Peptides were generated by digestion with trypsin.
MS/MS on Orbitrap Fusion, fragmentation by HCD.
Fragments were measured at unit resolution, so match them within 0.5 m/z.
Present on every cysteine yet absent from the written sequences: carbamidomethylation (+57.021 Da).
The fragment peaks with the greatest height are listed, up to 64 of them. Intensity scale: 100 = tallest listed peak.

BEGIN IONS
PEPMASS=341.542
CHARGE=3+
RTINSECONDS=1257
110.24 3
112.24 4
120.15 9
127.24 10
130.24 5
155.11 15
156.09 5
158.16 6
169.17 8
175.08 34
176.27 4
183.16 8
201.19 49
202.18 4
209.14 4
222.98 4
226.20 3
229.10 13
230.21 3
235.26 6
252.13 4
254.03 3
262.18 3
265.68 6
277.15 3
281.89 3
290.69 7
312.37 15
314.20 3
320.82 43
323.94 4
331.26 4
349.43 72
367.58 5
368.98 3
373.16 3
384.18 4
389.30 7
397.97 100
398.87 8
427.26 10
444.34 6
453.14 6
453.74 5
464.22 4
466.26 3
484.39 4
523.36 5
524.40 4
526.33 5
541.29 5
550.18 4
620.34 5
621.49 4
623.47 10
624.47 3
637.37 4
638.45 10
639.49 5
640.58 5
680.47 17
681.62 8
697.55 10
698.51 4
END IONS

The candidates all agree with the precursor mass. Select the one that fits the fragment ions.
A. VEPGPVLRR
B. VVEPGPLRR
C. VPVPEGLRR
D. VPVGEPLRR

The answer is VEPGPVLRR, option A. Matches (b and y ions) = 10 for A, 5 for B, 4 for C and 5 for D.

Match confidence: near certain
Interpreted peaks:
175.08: y1+
331.26: y2+
444.34: y3+
320.82: y5++
697.55: y6+
349.43: y6++
397.97: y7++
229.10: b2+
427.26: y3-NH3+
623.47: y5-NH3+
680.47: y6-NH3+
183.16: b4-H2O++
201.19: a2+
624.47: y5-NH3+ 13C
681.62: y6-NH3+ 13C
698.51: y6+ 13C